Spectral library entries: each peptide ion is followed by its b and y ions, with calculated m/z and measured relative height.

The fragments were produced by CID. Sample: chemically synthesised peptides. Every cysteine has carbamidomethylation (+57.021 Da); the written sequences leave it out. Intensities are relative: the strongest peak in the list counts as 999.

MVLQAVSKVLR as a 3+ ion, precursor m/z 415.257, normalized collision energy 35
m/z 900.562 intensidad 1 y8+
m/z 857.491 intensidad 1 b8+
m/z 772.504 intensidad 4 y7+
m/z 729.396 intensidad 1 b7+
m/z 701.467 intensidad 2 y6+
m/z 642.364 intensidad 3 b6+
m/z 602.398 intensidad 5 y5+
m/z 556.861 intensidad 167 y10++
m/z 543.296 intensidad 2 b5+
m/z 535.326 intensidad 1 b10++
m/z 515.366 intensidad 2 y4+
m/z 507.327 intensidad 999 y9++
m/z 478.784 intensidad 1 b9++
m/z 472.259 intensidad 2 b4+
m/z 450.785 intensidad 41 y8++
m/z 429.249 intensidad 2 b8++
m/z 387.271 intensidad 13 y3+
m/z 386.756 intensidad 11 y7++
m/z 351.237 intensidad 3 y6++
m/z 344.200 intensidad 5 b3+
m/z 301.703 intensidad 6 y5++
m/z 288.203 intensidad 4 y2+
m/z 258.187 intensidad 3 y4++
m/z 231.116 intensidad 83 b2+
m/z 194.139 intensidad 1 y3++
m/z 175.119 intensidad 2 y1+

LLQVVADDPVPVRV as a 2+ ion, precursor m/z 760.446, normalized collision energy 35
m/z 1406.800 intensidad 1 y13+
m/z 1402.805 intensidad 1 b13+
m/z 1293.716 intensidad 14 y12+
m/z 1246.704 intensidad 232 b12+
m/z 1165.658 intensidad 86 y11+
m/z 1147.636 intensidad 7 b11+
m/z 1066.589 intensidad 207 y10+
m/z 1050.583 intensidad 742 b10+
m/z 967.521 intensidad 402 y9+
m/z 951.515 intensidad 22 b9+
m/z 896.484 intensidad 242 y8+
m/z 854.462 intensidad 180 b8+
m/z 781.457 intensidad 146 y7+
m/z 739.435 intensidad 104 b7+
m/z 703.904 intensidad 14 y13++
m/z 701.906 intensidad 281 b13++
m/z 666.430 intensidad 299 y6+
m/z 647.362 intensidad 67 y12++
m/z 624.408 intensidad 122 b6+
m/z 583.332 intensidad 2 y11++
m/z 569.377 intensidad 21 y5+
m/z 553.371 intensidad 154 b5+
m/z 533.798 intensidad 3 y10++
m/z 484.264 intensidad 2 y9++
m/z 470.309 intensidad 999 y4+
m/z 454.302 intensidad 83 b4+
m/z 391.232 intensidad 1 y7++
m/z 373.256 intensidad 7 y3+
m/z 355.234 intensidad 76 b3+
m/z 274.187 intensidad 112 y2+
m/z 227.175 intensidad 7 b2+

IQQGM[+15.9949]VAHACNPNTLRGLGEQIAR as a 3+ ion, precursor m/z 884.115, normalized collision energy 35
m/z 1906.966 intensidad 1 y17+
m/z 1538.840 intensidad 2 y14+
m/z 1538.684 intensidad 2 b14+
m/z 1437.636 intensidad 16 b13+
m/z 1424.797 intensidad 8 y13+
m/z 1323.593 intensidad 15 b12+
m/z 1269.127 intensidad 11 y23++
m/z 1238.613 intensidad 74 b23++
m/z 1226.541 intensidad 45 b11+
m/z 1213.701 intensidad 17 y11+
m/z 1205.097 intensidad 478 y22++
m/z 1203.094 intensidad 12 b22++
m/z 1112.653 intensidad 171 y10+
m/z 1112.557 intensidad 171 y20++
m/z 1112.498 intensidad 171 b10+
m/z 1039.040 intensidad 384 y19++
m/z 999.569 intensidad 18 y9+
m/z 989.505 intensidad 946 y18++
m/z 989.491 intensidad 946 b18++
m/z 953.987 intensidad 999 y17++
m/z 952.467 intensidad 68 b9+
m/z 904.438 intensidad 28 b16++
m/z 849.939 intensidad 456 y15++
m/z 843.468 intensidad 164 y8+
m/z 826.388 intensidad 76 b15++
m/z 786.447 intensidad 38 y7+
m/z 769.924 intensidad 109 y14++
m/z 744.371 intensidad 80 b7+
m/z 719.322 intensidad 50 b13++
m/z 712.902 intensidad 151 y13++
m/z 673.363 intensidad 76 y6+
m/z 673.334 intensidad 76 b6+
m/z 664.376 intensidad 21 y12++
m/z 662.300 intensidad 44 b12++
m/z 616.341 intensidad 35 y5+
m/z 607.354 intensidad 49 y11++
m/z 574.265 intensidad 36 b5+
m/z 556.752 intensidad 36 b10++
m/z 500.288 intensidad 22 y9++
m/z 487.299 intensidad 57 y4+
m/z 441.219 intensidad 16 b8++
m/z 427.230 intensidad 25 b4+
m/z 422.238 intensidad 8 y8++
m/z 370.208 intensidad 35 b3+
m/z 359.240 intensidad 12 y3+
m/z 337.185 intensidad 6 y6++

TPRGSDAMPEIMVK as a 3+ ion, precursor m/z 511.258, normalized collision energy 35
m/z 1286.587 intensidad 1 b12+
m/z 1120.538 intensidad 1 y10+
m/z 1042.462 intensidad 1 b10+
m/z 1033.506 intensidad 1 y9+
m/z 918.479 intensidad 2 y8+
m/z 847.442 intensidad 15 y7+
m/z 816.367 intensidad 326 b8+
m/z 716.401 intensidad 857 y6+
m/z 715.860 intensidad 23 y13++
m/z 693.331 intensidad 55 b13++
m/z 685.326 intensidad 276 b7+
m/z 667.334 intensidad 10 y12++
m/z 619.348 intensidad 21 y5+
m/z 614.289 intensidad 20 b6+
m/z 589.283 intensidad 6 y11++
m/z 578.277 intensidad 19 b11++
m/z 560.772 intensidad 3 y10++
m/z 521.735 intensidad 5 b10++
m/z 517.256 intensidad 1 y9++
m/z 490.306 intensidad 71 y4+
m/z 459.743 intensidad 13 y8++
m/z 457.213 intensidad 25 b9++
m/z 424.224 intensidad 62 y7++
m/z 412.230 intensidad 7 b4+
m/z 408.687 intensidad 541 b8++
m/z 377.222 intensidad 10 y3+
m/z 358.704 intensidad 999 y6++
m/z 355.209 intensidad 5 b3+
m/z 343.167 intensidad 41 b7++
m/z 310.178 intensidad 1 y5++
m/z 307.648 intensidad 5 b6++
m/z 250.135 intensidad 1 b5++
m/z 246.181 intensidad 8 y2+
m/z 199.108 intensidad 11 b2+
m/z 189.114 intensidad 1 y3++
m/z 178.108 intensidad 1 b3++
m/z 147.113 intensidad 3 y1+